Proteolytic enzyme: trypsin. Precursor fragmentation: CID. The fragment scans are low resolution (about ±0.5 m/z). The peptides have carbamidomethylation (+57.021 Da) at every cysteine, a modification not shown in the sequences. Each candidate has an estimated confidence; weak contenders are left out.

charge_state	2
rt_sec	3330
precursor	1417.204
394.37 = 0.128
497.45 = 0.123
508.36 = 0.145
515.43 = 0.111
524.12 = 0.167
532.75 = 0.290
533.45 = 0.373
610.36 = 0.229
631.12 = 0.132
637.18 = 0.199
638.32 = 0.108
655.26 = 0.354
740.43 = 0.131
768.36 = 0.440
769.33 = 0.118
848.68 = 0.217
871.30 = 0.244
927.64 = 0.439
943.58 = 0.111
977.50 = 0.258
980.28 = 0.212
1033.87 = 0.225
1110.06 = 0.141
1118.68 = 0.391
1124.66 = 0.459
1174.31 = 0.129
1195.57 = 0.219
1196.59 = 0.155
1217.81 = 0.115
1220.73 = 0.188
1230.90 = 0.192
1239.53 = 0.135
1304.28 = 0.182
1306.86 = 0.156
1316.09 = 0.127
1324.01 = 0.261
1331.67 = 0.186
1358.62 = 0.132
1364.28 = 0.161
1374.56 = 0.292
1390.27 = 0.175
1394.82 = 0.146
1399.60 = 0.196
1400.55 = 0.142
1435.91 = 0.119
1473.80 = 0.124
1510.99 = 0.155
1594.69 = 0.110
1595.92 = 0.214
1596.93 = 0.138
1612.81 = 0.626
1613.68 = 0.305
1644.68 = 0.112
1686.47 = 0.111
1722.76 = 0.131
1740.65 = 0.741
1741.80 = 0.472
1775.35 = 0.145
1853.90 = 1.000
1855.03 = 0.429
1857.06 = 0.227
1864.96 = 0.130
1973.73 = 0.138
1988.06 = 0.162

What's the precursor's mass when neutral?
A neutral mass of 2832.393 Da follows from (m/z − 1.00728) × 2.

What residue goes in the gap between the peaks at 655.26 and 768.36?
Observed 113.10, residue mass 113.08, matched to leucine or isoleucine (L/I).

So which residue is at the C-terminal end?
R, arginine.

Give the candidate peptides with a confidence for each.
1. ILEIEGLPDLKCEQAFELSDASAER (99%)

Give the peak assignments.
y5 533.45
b6 655.26
a7 740.43
b7 768.36
b7+i 769.33
y8 848.68
y15^2 871.30
y16^2 927.64
y9 977.50
y18^2 1033.87
y20^2 1118.68
y10 1124.66
y21-18^2 1174.31
y11 1195.57
y11+i 1196.59
y23^2 1304.28
b13 1510.99
y14-18 1594.69
y14 1612.81
y14+i 1613.68
y15-18 1722.76
y15 1740.65
y15+i 1741.80
y16 1853.90
y16+i 1855.03
b16 1857.06